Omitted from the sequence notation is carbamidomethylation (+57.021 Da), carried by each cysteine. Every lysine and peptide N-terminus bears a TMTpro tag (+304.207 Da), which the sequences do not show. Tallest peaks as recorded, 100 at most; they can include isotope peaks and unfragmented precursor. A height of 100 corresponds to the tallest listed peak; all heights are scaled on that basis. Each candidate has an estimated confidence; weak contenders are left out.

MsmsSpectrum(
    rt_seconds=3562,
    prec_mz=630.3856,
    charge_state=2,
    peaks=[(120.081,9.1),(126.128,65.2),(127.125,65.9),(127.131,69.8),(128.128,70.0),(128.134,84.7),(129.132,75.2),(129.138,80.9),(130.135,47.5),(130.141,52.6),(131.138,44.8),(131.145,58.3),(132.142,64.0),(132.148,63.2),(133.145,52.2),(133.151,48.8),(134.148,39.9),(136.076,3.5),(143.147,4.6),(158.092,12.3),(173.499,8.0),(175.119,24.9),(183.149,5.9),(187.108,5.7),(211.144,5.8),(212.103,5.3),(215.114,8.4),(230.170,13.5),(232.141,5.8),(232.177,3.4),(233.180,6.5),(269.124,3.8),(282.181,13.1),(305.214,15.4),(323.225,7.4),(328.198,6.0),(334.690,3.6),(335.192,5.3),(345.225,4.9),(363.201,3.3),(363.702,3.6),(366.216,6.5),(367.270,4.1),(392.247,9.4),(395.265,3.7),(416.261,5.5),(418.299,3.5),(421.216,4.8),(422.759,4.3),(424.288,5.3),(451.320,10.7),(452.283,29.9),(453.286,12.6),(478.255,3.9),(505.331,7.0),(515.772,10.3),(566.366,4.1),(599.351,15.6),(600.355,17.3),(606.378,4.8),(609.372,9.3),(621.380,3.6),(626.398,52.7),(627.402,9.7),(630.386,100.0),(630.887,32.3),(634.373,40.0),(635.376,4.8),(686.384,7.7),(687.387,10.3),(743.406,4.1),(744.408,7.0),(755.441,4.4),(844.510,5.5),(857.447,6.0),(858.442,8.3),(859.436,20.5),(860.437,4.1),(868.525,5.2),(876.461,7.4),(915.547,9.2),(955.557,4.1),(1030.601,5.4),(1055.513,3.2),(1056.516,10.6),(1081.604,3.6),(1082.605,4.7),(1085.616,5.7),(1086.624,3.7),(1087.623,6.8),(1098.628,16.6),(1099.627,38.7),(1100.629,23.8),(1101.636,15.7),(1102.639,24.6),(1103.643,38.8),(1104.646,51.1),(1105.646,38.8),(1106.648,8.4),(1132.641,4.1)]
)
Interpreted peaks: 175.119 = y1, 232.141 = y2, 345.225 = y3, 416.261 = y4, 626.398 = y6, 755.441 = y7, 868.525 = y8, 392.247 = b1, 505.331 = b2, 634.373 = b3, 844.510 = b5, 915.547 = b6, 158.092 = y1-NH3, 215.114 = y2-NH3, 328.198 = y3-NH3, 609.372 = y6-NH3, 606.378 = a3, 621.380 = p-H2O²⁺, 630.386 = p²⁺, 282.181 = internal PLA, 395.265 = internal PLAL, 305.214 = tag ion, 126.128 = reporter, 127.125 = reporter, 127.131 = reporter, 128.128 = reporter, 128.134 = reporter, 129.132 = reporter, 129.138 = reporter, 130.135 = reporter, 130.141 = reporter, 131.138 = reporter, 131.145 = reporter, 132.142 = reporter, 132.148 = reporter, 133.145 = reporter, 133.151 = reporter, 134.148 = reporter, 627.402 = y6+i, 630.887 = p²⁺+i, 635.376 = b3+i
Proposed peptides:
1. SLEPLALGR - 99%
Modified residues: only the fixed ones; Formula: C50[13C]7H99N13[15N]2O16; Matched intensity: 69%; Bonds covered: 7 of 8; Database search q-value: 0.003

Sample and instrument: The sample was sourced from Rattus norvegicus. Recorded for this sample: material: whole brain. Protein digestion was performed with trypsin. Note that the data were acquired on Orbitrap Fusion with HCD fragmentation.